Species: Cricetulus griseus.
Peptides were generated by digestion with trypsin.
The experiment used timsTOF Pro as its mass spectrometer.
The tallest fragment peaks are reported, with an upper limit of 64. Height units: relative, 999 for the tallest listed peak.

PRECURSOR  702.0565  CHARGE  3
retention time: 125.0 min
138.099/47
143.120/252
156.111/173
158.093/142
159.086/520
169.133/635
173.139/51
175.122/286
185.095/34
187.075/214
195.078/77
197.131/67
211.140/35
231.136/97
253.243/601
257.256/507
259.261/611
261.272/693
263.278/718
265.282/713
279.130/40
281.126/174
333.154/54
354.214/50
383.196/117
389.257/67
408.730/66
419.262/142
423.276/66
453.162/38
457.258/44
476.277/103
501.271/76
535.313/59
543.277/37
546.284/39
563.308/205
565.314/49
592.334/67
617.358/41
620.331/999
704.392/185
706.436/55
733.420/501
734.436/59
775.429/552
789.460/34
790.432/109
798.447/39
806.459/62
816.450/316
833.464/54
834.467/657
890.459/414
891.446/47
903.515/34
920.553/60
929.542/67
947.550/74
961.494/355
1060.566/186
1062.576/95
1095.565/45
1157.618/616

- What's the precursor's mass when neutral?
  2103.148 Da, i.e. (m/z − 1.00728) × 3.

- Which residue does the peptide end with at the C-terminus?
  R, arginine.

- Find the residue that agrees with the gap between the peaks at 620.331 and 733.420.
  Observed difference: 113.089. Matching residue: leucine or isoleucine (L/I). Residue mass: 113.084.

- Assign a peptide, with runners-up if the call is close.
    (+304.21)-NGSGITLPVADASVETLR 99%

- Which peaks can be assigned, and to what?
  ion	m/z
y1-NH3	158.093
y1	175.122
internal-PVAD	383.196
y3	389.257
b1	419.262
b2	476.277
y4-NH3	501.271
a3	535.313
b3-NH3	546.284
b3	563.308
a4	592.334
y5	617.358
b4	620.331
y6	704.392
b5	733.420
y7	775.429
b6-H2O	816.450
b6	834.467
y8	890.459
b7-H2O	929.542
b7	947.550
y9	961.494
y10	1060.566
y11	1157.618

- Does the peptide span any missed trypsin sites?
  None were missed.

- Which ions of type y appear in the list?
  y1, y3, y5, y6, y7, y8, y9, y10 and y11.

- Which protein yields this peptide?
  Sulfhydryl oxidase (Qsox1, A0A8C2LNT2), residues 132 to 149 (other genes whose proteins hold it: 1).